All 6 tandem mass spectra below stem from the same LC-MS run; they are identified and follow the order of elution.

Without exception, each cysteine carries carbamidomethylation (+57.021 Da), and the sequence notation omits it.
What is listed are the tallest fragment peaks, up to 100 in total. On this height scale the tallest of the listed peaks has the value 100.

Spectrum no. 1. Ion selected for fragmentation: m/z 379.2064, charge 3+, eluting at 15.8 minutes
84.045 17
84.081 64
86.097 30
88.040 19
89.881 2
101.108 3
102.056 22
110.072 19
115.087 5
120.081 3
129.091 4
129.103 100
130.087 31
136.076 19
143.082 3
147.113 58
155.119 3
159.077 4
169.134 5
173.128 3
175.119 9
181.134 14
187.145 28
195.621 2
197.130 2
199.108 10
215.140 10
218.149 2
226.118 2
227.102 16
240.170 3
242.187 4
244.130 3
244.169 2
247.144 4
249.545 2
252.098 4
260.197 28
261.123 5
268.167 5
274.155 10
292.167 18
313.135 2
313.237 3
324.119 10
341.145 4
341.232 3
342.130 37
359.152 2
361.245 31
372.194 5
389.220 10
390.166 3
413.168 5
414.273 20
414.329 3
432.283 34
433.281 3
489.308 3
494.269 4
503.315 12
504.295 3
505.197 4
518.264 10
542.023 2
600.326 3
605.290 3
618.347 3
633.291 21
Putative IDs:
1. KYPEDAATLK | 0.99
Calculated mass: 1134.5921 Da; Mass error: +4.6 ppm; Intensity explained: 85%; Measured neutral mass: 1134.597 Da
Peak labels:
  147.113 y1
  260.197 y2
  361.245 y3
  432.283 y4
  503.315 y5
  618.347 y6
  292.167 b2
  389.220 b3
  518.264 b4
  633.291 b5
  129.103 y1-H2O
  130.087 y1-NH3
  242.187 y2-H2O
  414.273 y4-H2O
  274.155 b2-H2O
  372.194 b3-NH3
  101.108 a1
  605.290 a5
  115.087 int. AA-CO
  143.082 int. AA
  187.145 int. TL-CO
  197.130 int. TL-H2O
  199.108 int. PE-CO
  215.140 int. TL
  226.118 int. AAT-H2O
  227.102 int. PE
  244.130 int. AAT
  261.123 int. YP
  324.119 int. PED-H2O
  342.130 int. PED
  390.166 int. YPE
  413.168 int. PEDA
  505.197 int. YPED
  84.045 Imm-E-H2O
  84.081 Imm-K-NH3
  86.097 Imm-L/I
  88.040 Imm-D
  102.056 Imm-E
  136.076 Imm-Y

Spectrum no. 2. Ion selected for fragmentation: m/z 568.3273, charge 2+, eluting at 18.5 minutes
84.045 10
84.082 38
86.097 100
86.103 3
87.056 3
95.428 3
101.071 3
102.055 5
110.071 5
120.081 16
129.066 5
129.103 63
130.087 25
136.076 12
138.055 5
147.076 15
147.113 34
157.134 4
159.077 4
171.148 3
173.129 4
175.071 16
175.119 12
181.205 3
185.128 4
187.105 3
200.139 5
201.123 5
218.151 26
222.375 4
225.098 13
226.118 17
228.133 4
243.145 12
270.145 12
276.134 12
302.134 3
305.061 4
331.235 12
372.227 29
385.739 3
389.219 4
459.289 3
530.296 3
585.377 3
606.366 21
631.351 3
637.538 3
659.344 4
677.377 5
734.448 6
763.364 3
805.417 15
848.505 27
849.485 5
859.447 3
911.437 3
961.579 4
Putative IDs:
1. SSINKFQIAK | 0.99
Calculated mass: 1134.6397 Da; Mass error: +0.3 ppm; Intensity explained: 75%; Measured neutral mass: 1134.640 Da
Peak labels:
  147.113 y1
  218.151 y2
  331.235 y3
  459.289 y4
  606.366 y5
  734.448 y6
  848.505 y7
  961.579 y8
  175.071 b2
  530.296 b5
  805.417 b7
  129.103 y1-H2O
  130.087 y1-NH3
  200.139 y2-H2O
  201.123 y2-NH3
  270.145 b3-H2O
  659.344 b6-H2O
  147.076 a2
  157.134 int. IA-CO
  185.128 int. IA
  228.133 int. IN
  243.145 int. NK
  276.134 int. FQ
  389.219 int. FQI
  84.045 Imm-Q-NH3
  84.082 Imm-K-NH3
  86.097 Imm-L/I
  87.056 Imm-N
  101.071 Imm-Q
  120.081 Imm-F

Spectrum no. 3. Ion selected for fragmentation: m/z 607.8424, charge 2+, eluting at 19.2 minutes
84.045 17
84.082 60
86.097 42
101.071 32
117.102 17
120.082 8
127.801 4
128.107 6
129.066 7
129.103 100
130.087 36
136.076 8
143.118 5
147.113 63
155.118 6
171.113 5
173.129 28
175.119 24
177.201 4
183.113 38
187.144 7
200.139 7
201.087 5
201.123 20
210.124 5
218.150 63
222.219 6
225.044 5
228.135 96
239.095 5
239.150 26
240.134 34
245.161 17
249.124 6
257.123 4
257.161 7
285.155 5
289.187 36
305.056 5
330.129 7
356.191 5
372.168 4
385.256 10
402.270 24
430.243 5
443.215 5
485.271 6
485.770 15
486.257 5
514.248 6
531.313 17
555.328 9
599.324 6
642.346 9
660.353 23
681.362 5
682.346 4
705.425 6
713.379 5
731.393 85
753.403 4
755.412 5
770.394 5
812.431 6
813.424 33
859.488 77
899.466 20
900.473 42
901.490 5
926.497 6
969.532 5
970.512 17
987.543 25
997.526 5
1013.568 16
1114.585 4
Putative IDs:
1. GAVQKAEELAAK | 0.99
Calculated mass: 1213.6667 Da; Mass error: +3.0 ppm; Intensity explained: 71%; Measured neutral mass: 1213.670 Da
Peak labels:
  147.113 y1
  218.150 y2
  289.187 y3
  402.270 y4
  531.313 y5
  660.353 y6
  731.393 y7
  859.488 y8
  430.243 y8++
  987.543 y9
  129.066 b2
  228.135 b3
  356.191 b4
  555.328 b6
  813.424 b8
  926.497 b9
  997.526 b10
  129.103 y1-H2O
  130.087 y1-NH3
  201.123 y2-NH3
  642.346 y6-H2O
  713.379 y7-H2O
  969.532 y9-H2O
  970.512 y9-NH3
  485.271 y9-H2O++
  485.770 y9-NH3++
  210.124 b3-H2O
  101.071 a2
  200.139 a3
  599.324 precursor-NH3++
  143.118 int. AV-CO
  171.113 int. AV
  201.087 int. AE
  257.161 int. QK
  330.129 int. AEE
  443.215 int. AEEL
  84.045 Imm-E-H2O
  84.082 Imm-K-NH3
  86.097 Imm-L/I

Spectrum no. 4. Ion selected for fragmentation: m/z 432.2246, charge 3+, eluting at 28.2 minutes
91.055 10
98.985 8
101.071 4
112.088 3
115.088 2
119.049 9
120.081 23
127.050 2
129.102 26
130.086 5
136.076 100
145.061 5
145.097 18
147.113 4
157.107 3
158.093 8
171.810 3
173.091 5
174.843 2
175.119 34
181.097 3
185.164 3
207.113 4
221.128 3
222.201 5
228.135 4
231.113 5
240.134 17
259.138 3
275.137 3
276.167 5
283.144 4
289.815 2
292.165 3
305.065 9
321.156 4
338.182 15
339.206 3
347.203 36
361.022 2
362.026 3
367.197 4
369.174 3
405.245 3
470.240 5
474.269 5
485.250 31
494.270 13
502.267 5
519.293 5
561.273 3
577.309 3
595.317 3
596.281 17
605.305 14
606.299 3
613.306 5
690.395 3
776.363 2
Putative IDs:
1. YKINYQFYR | 0.99
Calculated mass: 1293.6506 Da; Mass error: +1.1 ppm; Intensity explained: 52%; Measured neutral mass: 1293.652 Da
Peak labels:
  175.119 y1
  338.182 y2
  485.250 y3
  613.306 y4
  776.363 y5
  292.165 b2
  405.245 b3
  519.293 b4
  157.107 y1-H2O
  158.093 y1-NH3
  321.156 y2-NH3
  596.281 y4-NH3
  275.137 b2-NH3
  502.267 b4-NH3
  470.240 b7-H2O++
  228.135 int. IN
  101.071 Imm-Q
  112.088 Imm-R-NH3
  120.081 Imm-F
  136.076 Imm-Y

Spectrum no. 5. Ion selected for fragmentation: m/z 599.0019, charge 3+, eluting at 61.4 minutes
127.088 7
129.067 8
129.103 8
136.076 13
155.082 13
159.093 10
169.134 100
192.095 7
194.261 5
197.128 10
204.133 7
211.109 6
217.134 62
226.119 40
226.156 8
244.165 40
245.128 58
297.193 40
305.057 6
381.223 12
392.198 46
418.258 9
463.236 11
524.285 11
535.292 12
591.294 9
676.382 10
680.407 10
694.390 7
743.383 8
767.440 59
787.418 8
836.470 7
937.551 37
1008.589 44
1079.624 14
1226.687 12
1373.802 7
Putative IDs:
1. AGPVPFFAAGISSVLHPK | 0.99
Calculated mass: 1793.9828 Da; Mass error: +0.6 ppm; Intensity explained: 84%; Measured neutral mass: 1793.984 Da
Peak labels:
  244.165 y2
  381.223 y3
  297.193 y5++
  680.407 y6
  767.440 y7
  937.551 y9
  1008.589 y10
  1079.624 y11
  1226.687 y12
  129.067 b2
  226.119 b3
  787.418 b8
  129.103 y1-H2O
  226.156 y2-H2O
  127.088 int. GP-CO
  155.082 int. GP
  169.134 int. PV-CO
  197.128 int. PV
  217.134 int. PF-CO
  245.128 int. PF
  392.198 int. PFF
  463.236 int. PFFA
  591.294 int. PFFAAG

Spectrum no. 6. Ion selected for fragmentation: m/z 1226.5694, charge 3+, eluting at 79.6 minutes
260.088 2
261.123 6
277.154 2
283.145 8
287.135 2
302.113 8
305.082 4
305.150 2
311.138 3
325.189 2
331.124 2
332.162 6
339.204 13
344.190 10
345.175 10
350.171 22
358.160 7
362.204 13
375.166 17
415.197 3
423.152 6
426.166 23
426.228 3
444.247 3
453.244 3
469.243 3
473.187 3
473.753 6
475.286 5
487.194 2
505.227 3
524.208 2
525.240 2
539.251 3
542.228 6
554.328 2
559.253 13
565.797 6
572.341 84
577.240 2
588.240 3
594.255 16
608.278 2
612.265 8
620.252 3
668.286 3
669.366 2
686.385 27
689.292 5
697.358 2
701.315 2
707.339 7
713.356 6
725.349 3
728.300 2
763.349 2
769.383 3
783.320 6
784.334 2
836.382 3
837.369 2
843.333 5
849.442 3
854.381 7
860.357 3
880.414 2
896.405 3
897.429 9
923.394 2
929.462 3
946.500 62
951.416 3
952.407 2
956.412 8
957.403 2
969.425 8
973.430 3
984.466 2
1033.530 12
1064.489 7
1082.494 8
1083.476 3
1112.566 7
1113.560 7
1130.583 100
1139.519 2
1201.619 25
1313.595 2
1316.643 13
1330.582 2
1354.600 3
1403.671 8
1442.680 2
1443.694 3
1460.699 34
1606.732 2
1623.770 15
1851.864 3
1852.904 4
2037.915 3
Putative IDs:
1. SVYFDLEDLGNTTGQWDLYGSDAPSPYNPLQSK | 0.99
Calculated mass: 3676.6846 Da; Mass error: +0.5 ppm; Intensity explained: 86%; Measured neutral mass: 3676.686 Da
Peak labels:
  362.204 y3
  475.286 y4
  572.341 y5
  686.385 y6
  849.442 y7
  946.500 y8
  473.753 y8++
  1033.530 y9
  1130.583 y10
  565.797 y10++
  1201.619 y11
  1316.643 y12
  1403.671 y13
  1460.699 y14
  1623.770 y15
  1851.864 y17
  2037.915 y18
  350.171 b3
  612.265 b5
  725.349 b6
  854.381 b7
  969.425 b8
  1082.494 b9
  1139.519 b10
  1354.600 b12
  344.190 y3-H2O
  345.175 y3-NH3
  554.328 y5-H2O
  669.366 y6-NH3
  929.462 y8-NH3
  1112.566 y10-H2O
  1113.560 y10-NH3
  1442.680 y14-H2O
  1443.694 y14-NH3
  1606.732 y15-NH3
  332.162 b3-H2O
  594.255 b5-H2O
  707.339 b6-H2O
  836.382 b7-H2O
  951.416 b8-H2O
  1064.489 b9-H2O
  697.358 a6
  260.088 int. GSD
  261.123 int. PY
  277.154 int. LY
  283.145 int. YF-CO
  287.135 int. TGQ
  302.113 int. WD
  311.138 int. YF
  325.189 int. NPL
  331.124 int. GSDA
  339.204 int. PLQ
  358.160 int. DLE
  375.166 int. PYN
  415.197 int. WDL
  423.152 int. YGSD
  426.166 int. YFD
  453.244 int. NPLQ
  473.187 int. DLED
  487.194 int. GQWD
  505.227 int. FDLE
  539.251 int. YFDL
  559.253 int. PSPYN
  713.356 int. PYNPLQ

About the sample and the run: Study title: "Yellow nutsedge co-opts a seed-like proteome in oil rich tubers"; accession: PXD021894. The sample: organism: Cyperus esculentus var. sativus. The proteins were cleaved with trypsin. Acquired on Q Exactive HF with HCD.